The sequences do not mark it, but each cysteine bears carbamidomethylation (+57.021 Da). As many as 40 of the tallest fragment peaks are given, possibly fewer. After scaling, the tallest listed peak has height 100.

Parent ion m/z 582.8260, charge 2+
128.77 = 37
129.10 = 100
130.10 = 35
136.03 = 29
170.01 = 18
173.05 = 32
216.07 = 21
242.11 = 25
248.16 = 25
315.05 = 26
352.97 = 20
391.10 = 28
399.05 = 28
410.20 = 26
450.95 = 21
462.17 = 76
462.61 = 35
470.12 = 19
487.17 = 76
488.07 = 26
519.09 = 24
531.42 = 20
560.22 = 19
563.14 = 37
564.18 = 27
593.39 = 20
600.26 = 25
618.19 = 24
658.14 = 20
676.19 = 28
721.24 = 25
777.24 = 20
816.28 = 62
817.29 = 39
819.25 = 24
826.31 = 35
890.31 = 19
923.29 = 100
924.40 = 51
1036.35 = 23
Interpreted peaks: y(1)-H2O = 129.10, b(2) = 242.11, y(2) = 248.16, y(8)++ = 462.17, y(9)++ = 519.09, y(7) = 826.31, y(8) = 923.29, y(8) M+1 = 924.40, y(9) = 1036.35
Best candidate: KLPGCTFITK (prob. 90%)
Calculated monoisotopic mass: 1163.6373 Da
Precursor error: +0.2 ppm
Explained intensity: 34%
From protein: Chromophore lyase CpcT/CpeT 2 (cpcT2, Q10UX2)
Position in protein: 112-121
Protein's organism: Trichodesmium erythraeum
Precursor neutral mass: 1163.637 Da
Stretches of unproven order: G4-I8, T9-K10

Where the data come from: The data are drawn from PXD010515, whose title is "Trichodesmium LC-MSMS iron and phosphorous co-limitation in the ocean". The origin of the sample is Trichodesmium erythraeum IMS101. Sample conditions: strain: IMS101. Enzymatic digestion was performed using trypsin. The mass spectrometer used for acquisition was Orbitrap Fusion. Low-resolution MS/MS; allow 0.5 m/z on fragment masses.